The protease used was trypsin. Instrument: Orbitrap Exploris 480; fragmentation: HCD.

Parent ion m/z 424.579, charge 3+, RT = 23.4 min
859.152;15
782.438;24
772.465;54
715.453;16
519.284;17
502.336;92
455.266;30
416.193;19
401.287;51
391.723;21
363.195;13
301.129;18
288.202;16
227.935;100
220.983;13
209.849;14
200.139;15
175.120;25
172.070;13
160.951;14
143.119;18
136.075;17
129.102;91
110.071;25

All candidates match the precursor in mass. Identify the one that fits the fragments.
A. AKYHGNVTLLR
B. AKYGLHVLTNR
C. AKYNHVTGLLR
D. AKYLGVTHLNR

Option A. Number of matched b and y ions: 8 for A, 3 for B, 5 for C and 3 for D.

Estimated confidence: almost certain, 99%
Peak annotations:
175.120 y(1)
288.202 y(2)
401.287 y(3)
502.336 y(4)
715.453 y(6)
772.465 y(7)
455.266 y(8)(2+)
200.139 b(2)
172.070 internal GN
301.129 internal YH
110.071 Imm-H
136.075 Imm-Y